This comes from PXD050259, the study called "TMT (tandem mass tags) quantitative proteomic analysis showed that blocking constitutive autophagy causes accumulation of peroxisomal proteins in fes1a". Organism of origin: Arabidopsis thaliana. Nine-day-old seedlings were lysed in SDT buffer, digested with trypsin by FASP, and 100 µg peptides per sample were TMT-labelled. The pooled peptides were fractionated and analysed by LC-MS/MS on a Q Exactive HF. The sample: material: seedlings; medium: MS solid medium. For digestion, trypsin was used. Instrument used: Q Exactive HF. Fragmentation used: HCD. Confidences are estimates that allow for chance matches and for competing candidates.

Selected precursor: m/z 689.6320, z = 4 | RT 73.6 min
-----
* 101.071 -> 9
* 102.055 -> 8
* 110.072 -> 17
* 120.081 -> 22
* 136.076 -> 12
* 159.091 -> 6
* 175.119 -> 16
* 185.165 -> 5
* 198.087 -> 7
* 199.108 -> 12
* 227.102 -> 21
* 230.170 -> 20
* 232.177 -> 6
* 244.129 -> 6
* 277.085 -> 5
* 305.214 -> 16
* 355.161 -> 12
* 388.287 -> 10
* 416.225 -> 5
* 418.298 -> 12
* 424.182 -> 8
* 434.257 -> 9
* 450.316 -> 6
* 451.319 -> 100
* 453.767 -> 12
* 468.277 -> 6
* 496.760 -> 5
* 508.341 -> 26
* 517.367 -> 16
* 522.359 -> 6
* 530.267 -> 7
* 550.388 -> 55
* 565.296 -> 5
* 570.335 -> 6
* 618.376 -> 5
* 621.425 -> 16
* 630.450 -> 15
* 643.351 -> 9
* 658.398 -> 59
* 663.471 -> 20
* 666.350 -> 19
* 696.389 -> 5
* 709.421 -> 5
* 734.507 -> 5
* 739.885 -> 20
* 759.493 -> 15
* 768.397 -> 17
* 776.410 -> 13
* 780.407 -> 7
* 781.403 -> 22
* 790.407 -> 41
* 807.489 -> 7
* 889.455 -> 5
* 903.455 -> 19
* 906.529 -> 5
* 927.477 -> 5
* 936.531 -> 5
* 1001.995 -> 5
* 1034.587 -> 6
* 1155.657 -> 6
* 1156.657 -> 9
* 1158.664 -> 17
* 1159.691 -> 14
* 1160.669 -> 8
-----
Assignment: [TMTpro]-EMVGDRLPEFTPEQSALVK[TMTpro] selected as M+1 [0.45]; [TMTpro]-EMVGDRLPEFTPEESALVK[TMTpro] [0.40]
More than one peptide fits the precursor and some of the fragments.
Measured neutral mass: 2754.499 Da (M+1 peak)
Fragment matches, assuming the first:
451.32 → y1
550.39 → y2
790.41 → b11^2
781.40 → b11-H2O^2
120.08 → F immonium
227.10 → internal PE
739.89 → b10^2
663.47 → y3
666.35 → b9^2
903.46 → b13^2
1158.66 → y8-NH3
305.21 → cleaved tag
355.16 → internal PEQ
199.11 → internal TP
434.26 → b1
101.07 → Q immonium
102.06 → E immonium
1002.00 → b15-H2O^2
734.51 → y4
496.76 → b6^2
565.30 → b2